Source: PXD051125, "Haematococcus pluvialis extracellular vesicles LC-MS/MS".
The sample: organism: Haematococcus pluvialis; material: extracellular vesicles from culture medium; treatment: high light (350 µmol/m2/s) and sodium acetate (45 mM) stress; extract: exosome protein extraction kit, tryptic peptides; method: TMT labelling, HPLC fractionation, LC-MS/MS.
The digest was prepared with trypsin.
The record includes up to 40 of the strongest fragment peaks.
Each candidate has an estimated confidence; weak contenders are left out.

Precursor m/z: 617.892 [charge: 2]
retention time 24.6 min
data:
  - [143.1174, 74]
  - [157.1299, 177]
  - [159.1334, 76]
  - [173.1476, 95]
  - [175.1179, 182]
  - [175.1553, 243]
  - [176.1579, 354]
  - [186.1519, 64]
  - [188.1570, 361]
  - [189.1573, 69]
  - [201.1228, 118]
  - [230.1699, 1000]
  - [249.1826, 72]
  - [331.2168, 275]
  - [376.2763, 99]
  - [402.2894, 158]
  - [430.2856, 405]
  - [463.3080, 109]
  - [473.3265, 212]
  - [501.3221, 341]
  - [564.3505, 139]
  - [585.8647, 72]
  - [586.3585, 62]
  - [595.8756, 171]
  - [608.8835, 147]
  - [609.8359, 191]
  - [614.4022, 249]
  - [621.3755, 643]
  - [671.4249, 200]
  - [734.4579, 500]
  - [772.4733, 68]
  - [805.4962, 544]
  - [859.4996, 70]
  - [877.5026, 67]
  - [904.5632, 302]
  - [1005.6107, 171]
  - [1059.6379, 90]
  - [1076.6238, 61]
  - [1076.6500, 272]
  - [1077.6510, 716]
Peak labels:
230.1699,intact tag
621.3755,y4
805.4962,y6
734.4579,y5
430.2856,b2
501.3221,b3
904.5632,y7
331.2168,b1
614.4022,b4
473.3265,a3
671.4249,b5
402.2894,a2
608.8835,p-H2O++
564.3505,y3
463.3080,y2
376.2763,y1
859.4996,b7
772.4733,b6
Peptide matches:
- [TMT6plex]-TVALGTSK[TMT6plex]: almost certain, 99%
Molecular formula: C49[13C]8H101N11[15N]2O16
Share of listed intensity explained: 59%
Precursor neutral mass: 1233.769 Da